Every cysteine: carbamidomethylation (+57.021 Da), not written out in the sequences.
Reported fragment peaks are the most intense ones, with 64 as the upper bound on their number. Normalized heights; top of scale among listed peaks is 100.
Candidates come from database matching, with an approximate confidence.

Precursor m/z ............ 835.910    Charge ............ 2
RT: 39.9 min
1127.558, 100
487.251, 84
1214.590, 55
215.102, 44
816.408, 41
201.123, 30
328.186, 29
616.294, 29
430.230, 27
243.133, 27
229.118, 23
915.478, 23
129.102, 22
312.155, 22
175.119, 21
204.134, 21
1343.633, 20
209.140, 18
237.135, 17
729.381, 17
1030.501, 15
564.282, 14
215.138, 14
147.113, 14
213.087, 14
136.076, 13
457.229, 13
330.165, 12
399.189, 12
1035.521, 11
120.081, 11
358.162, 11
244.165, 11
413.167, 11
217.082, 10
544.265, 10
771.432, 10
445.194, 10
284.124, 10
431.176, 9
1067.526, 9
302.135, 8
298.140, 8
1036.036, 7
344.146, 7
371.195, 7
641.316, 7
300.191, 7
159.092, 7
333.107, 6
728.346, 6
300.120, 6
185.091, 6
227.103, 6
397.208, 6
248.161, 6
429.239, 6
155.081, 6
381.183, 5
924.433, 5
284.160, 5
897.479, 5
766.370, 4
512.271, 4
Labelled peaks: 1127.558 y11 | 487.251 y5 | 1214.590 y12 | 215.102 b2 | 816.408 y8 | 201.123 SL internal | 328.186 b3 | 616.294 y6 | 430.230 y4 | 243.133 IE internal | 229.118 DI internal | 915.478 y9 | 129.102 y1-H2O | 312.155 PDV internal | 204.134 y2 | 1343.633 y13 | 729.381 y7 | 1030.501 y10 | 564.282 y11++ | 215.138 IE-CO internal | 147.113 y1 | 213.087 PD internal | 457.229 b4 | 330.165 IES internal | 399.189 SPDV internal | 358.162 DIE internal | 413.167 EGPE internal | 217.082 ES internal | 544.265 b5 | 445.194 DIES internal | 284.124 EGP internal | 302.135 DVS internal | 641.316 b6 | 300.191 a3 | 300.120 SPD internal | 185.091 SP internal | 227.103 PE internal | 397.208 LEGP internal | 155.081 GP internal | 924.433 b9-H2O | 512.271 PDVSL internal
First choice: VDIESPDVSLEGPEGK [99%]
Modified residues: none | Intensity explained: 80% | Cleavages seen: 13 of 15 | Precursor neutral mass: 1669.805 Da | Residues the ladder does not order: V1-D2, P13-E14

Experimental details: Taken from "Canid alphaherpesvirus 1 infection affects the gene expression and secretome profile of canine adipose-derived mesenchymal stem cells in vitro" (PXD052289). Source organism: Canis lupus familiaris. The sample: material: secretome (conditioned medium) of adipose-derived mesenchymal stem cells; medium: DMEM low glucose. The proteins had been digested by trypsin. Spectra from Q Exactive Plus.